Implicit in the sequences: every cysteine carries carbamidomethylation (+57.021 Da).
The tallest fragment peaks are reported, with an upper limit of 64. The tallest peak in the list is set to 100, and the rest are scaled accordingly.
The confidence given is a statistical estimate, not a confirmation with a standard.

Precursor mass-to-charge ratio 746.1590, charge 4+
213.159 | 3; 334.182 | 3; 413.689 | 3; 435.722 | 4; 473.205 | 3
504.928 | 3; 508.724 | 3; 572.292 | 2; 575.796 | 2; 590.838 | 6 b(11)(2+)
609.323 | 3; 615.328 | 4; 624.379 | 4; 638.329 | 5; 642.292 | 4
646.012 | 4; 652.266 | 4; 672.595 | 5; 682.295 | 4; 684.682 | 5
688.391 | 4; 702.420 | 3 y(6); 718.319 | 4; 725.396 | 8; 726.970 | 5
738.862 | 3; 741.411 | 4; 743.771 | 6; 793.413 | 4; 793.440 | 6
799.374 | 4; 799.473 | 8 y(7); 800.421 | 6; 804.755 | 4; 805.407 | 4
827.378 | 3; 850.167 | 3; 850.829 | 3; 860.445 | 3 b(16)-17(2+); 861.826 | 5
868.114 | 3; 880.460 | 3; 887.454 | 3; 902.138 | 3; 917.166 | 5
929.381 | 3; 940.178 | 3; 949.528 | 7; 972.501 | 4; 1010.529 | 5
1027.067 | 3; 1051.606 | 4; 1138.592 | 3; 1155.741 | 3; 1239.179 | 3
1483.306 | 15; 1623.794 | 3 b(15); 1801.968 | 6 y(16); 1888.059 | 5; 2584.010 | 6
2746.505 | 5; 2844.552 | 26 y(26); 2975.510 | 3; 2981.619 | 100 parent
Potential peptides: {"HPPATLEAIIHEAENIPVHLPNIQSLK": "60%"}
Observed mass: 2980.607 Da

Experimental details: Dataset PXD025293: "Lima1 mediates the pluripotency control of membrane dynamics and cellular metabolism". This one is from Mus musculus. Recorded for this sample: treatment: proximity-dependent biotinylation of Lima1 interactors; extract: anti-biotin antibody enrichment of biotinylated peptides. Proteins were cut into peptides with trypsin. The measurements were made on timsTOF Pro. Fragment peaks have been charge-reduced to 1+ wherever their charge could be determined.